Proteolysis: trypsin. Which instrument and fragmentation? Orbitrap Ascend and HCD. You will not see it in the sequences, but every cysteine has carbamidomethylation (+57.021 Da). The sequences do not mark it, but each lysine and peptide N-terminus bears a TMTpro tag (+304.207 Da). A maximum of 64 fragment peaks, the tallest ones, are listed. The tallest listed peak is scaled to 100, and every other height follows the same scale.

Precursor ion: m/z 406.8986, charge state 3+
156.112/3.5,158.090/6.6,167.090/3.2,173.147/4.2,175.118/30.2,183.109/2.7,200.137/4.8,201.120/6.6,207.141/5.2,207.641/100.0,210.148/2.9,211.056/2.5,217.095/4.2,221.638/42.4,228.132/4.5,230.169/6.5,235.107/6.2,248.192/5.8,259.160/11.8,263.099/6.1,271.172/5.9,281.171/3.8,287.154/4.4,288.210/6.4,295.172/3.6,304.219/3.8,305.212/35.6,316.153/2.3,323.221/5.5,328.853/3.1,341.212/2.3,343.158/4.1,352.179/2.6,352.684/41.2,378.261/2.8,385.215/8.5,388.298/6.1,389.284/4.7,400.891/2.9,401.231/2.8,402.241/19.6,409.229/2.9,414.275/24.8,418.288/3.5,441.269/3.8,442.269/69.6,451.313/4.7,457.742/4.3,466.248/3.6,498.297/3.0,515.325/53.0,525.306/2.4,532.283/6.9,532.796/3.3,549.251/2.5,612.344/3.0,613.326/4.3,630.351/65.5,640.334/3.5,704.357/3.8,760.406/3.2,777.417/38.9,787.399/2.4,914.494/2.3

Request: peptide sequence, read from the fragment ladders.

The precursor sits at m/z 406.8986 with charge 3+, so the neutral mass is 1217.674 Da.

y series from the C-terminal end, starting value H2O + H+ (19.018):
y1 175.118: +156.100 = R
y3 402.241: +227.123 = a gap (could be A + R, or L/I + N, or Q + V, in either order)
y4 515.325: +113.084 = L/I
y5 630.351: +115.026 = D
y6 777.417: +147.066 = F
End of the y ladder to MH+: 441.26 = H with the terminal +304.21

b-ion series, N-terminus onward, starting at 1.007 (a proton):
b1 442.269: +441.262 = H with the terminal +304.21
b3 704.357: +262.088 = a gap (could be D + F, or M + M, in either order)

The steps fix HFDL<gap 227.123>R, where a mass stands for residues that they leave open. L is written for L/I.

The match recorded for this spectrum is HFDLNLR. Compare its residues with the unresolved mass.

227.123: NL, 227.127 by calculation
Its calculated mass is 1217.684 Da, and the precursor gives 1217.674.

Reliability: high, 99%
Fragment annotation:
mz,ion
158.09,y1-17
175.12,y1
200.14,internal-LN-28
221.64,b1(2+)
228.13,internal-LN
235.11,internal-FD-28
263.10,internal-FD
271.17,y2-17
295.17,b2(2+)
305.21,tag ion
343.16,internal-DLN
352.68,b3(2+)
385.22,y3-17
400.89,precursor-18(3+)
402.24,y3
409.23,b4(2+)
414.28,a1
442.27,b1
466.25,b5(2+)
498.30,y4-17
515.33,y4
612.34,y5-18
613.33,y5-17
630.35,y5
704.36,b3
777.42,y6